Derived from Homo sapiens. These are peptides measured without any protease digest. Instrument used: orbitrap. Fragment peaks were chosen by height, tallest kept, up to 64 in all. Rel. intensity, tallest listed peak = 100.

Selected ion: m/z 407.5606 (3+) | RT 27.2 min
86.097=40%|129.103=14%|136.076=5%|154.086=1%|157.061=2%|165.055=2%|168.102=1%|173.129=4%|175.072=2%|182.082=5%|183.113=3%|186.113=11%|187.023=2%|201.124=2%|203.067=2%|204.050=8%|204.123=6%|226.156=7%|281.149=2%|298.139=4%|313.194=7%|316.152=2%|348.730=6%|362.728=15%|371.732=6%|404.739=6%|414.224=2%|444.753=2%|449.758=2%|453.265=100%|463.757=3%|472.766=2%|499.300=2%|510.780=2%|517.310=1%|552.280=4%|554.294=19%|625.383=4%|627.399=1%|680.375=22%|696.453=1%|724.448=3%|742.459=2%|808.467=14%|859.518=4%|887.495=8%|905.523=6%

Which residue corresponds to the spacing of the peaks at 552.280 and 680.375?
The match is lysine (K): gap 128.095, residue mass 128.095.

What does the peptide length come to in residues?
Residues: 10.

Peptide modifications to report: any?
None.

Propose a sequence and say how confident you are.
LSDPKKRDVY
Confidence: 0.99
Other possibilities: -

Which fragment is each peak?
182.082 y1
281.149 y2
552.280 y4
680.375 y5
808.467 y6
404.739 y6(2+)
905.523 y7
453.265 y7(2+)
510.780 y8(2+)
554.294 y9(2+)
201.124 b2
316.152 b3
444.753 y7-NH3(2+)
183.113 b2-H2O
298.139 b3-H2O
173.129 a2
175.072 int SD-CO
203.067 int SD
226.156 int PK
499.300 int KRDV
625.383 int PKKRD
724.448 int PKKRDV
86.097 Imm-L/I
136.076 Imm-Y

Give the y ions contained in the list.
y1, y2, y4, y5, y6, y7, y8 and y9.

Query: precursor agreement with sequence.
The expected m/z is 407.5593, making the error +3.2 ppm.

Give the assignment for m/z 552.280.
Ion: y4. m/z: 552.280. Corresponds to the last 4 residues (RDVY), charge 1+.

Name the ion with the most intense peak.
m/z 453.265 = y7(2+); the last 7 residues (PKKRDVY), charge 2+.